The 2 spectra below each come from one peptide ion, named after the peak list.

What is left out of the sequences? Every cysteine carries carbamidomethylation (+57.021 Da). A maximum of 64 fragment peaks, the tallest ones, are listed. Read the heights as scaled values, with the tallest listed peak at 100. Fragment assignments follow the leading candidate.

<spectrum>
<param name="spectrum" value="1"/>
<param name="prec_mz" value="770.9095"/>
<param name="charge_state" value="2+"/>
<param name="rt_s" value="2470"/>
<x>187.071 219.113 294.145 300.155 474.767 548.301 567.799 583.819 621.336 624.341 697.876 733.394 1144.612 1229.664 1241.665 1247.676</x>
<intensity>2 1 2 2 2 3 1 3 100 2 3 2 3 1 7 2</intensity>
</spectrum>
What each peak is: y3 +FAG at 294.145, y10 at 1144.612, y11 +P at 1241.665, y11^2 at 621.336, b2 +EG at 187.071, b3 +I at 300.155, b10^2 at 567.799, b11 +I at 1247.676, b11^2 at 624.341, b12^2 +F at 697.876, b13^2 +A at 733.394, b11-18 at 1229.664, internal-FA at 219.113
Ranked matches:
1. EGIPPDQQRLIFAG	0.99

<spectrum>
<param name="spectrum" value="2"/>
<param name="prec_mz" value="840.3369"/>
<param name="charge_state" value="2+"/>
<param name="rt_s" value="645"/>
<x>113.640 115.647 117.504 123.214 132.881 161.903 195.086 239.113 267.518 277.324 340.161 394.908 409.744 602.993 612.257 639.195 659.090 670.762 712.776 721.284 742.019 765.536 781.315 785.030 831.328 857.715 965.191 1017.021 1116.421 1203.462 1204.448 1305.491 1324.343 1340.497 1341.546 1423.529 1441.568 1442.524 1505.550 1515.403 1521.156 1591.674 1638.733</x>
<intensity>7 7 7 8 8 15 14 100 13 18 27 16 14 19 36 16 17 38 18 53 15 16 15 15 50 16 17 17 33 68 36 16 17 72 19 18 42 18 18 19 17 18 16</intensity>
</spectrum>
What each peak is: y4 at 612.257, y9 at 1116.421, y10 +S at 1203.462, y11 +H at 1340.497, y11^2 at 670.762, y12 +T at 1441.568, y12^2 at 721.284, b2 +TH at 239.113, b3 +T at 340.161, b13 at 1505.550, y12-18 at 1423.529, y12-17^2 at 712.776, parent-18^2 at 831.328
Ranked matches:
1. THTHSCSAADCYNR	0.90

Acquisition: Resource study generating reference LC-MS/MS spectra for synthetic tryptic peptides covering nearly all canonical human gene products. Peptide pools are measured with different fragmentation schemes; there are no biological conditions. Which fragmentation method? HCD. No biological sample was used; the peptides were synthesised.